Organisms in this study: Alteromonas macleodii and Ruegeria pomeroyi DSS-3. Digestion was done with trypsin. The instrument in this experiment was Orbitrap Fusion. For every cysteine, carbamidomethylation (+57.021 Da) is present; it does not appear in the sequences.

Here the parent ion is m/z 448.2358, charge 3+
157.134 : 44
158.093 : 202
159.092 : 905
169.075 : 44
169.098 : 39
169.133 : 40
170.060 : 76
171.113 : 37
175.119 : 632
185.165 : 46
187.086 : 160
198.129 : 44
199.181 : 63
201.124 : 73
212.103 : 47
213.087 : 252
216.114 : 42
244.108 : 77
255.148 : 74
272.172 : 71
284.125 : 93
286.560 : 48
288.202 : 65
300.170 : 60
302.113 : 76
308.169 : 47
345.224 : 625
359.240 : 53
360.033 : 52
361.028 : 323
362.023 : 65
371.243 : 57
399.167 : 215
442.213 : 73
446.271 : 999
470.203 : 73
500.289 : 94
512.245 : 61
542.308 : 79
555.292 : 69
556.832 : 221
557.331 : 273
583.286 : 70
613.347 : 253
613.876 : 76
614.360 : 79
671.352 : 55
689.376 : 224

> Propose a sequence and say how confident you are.
#1 APDWLAGWTGIR	near certain, 99%

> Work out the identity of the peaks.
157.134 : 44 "?"
158.093 : 202 "y(1)-17"
159.092 : 905 "imm. W"
169.075 : 44 "?"
169.098 : 39 "b(2)"
169.133 : 40 "?"
170.060 : 76 "?"
171.113 : 37 "internal-GI"
175.119 : 632 "y(1)"
185.165 : 46 "?"
187.086 : 160 "?"
198.129 : 44 "?"
199.181 : 63 "?"
201.124 : 73 "?"
212.103 : 47 "?"
213.087 : 252 "internal-PD"
216.114 : 42 "internal-GW-28"
244.108 : 77 "internal-GW"
255.148 : 74 "?"
272.172 : 71 "?"
284.125 : 93 "b(3)"
286.560 : 48 "?"
288.202 : 65 "y(2)"
300.170 : 60 "internal-WL"
302.113 : 76 "internal-DW"
308.169 : 47 "y(5)-17^2+"
345.224 : 625 "y(3)"
359.240 : 53 "?"
360.033 : 52 "?"
361.028 : 323 "?"
362.023 : 65 "?"
371.243 : 57 "?"
399.167 : 215 "internal-PDW"
442.213 : 73 "?"
446.271 : 999 "y(4)"
470.203 : 73 "b(4)"
500.289 : 94 "?"
512.245 : 61 "?"
542.308 : 79 "?"
555.292 : 69 "a(5)"
556.832 : 221 "?"
557.331 : 273 "?"
583.286 : 70 "b(5)"
613.347 : 253 "?"
613.876 : 76 "?"
614.360 : 79 "?"
671.352 : 55 "?"
689.376 : 224 "y(6)"

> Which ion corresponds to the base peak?
m/z 446.271, ion y(4), the last 4 residues (TGIR), charge 1+.

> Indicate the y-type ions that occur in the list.
y1, y2, y3, y4 and y6.

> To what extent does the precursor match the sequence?
We calculate m/z 448.2349, so the error is +1.9 ppm.